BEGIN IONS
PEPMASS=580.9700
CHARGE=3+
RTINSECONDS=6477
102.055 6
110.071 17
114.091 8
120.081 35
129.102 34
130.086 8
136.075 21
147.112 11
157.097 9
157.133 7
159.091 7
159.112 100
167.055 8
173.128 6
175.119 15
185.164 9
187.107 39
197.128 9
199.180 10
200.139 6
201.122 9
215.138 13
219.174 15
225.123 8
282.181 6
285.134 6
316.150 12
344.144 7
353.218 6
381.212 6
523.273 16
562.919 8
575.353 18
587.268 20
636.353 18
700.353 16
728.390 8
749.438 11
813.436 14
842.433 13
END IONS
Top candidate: SVELGVEDVIIGM[+15.9949]AHR (prob. 90%)
Mods: oxidation on M13; Monoisotopic mass: 1739.8876 Da; Intensity explained: 49%; Cleavages seen: 6 of 15; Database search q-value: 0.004; Source protein: 2-oxoglutarate dehydrogenase, mitochondrial (DASC09_060480, A0AAV5QVJ2); Position in protein: 286-301
What each peak is: y1+ at 175.119 | y5+ at 587.268 | y6+ at 700.353 | y7+ at 813.436 | b2+ at 187.107 | b3+ at 316.150 | y5-CH4SO+ at 523.273 | y6-CH4SO+ at 636.353 | y7-CH4SO+ at 749.438 | a2+ at 159.112 | int. VED at 344.144 | imm. E at 102.055 | imm. H at 110.071

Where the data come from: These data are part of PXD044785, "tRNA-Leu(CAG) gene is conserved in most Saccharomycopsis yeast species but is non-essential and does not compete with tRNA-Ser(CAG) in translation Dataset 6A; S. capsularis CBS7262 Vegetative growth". Organism: Saccharomycopsis capsularis. Conditions of this sample: strain: CBS7262; material: cells; time: vegetative growth, 3 days; medium: YPD agar. Proteins were digested with trypsin. Setup: Q Exactive, HCD.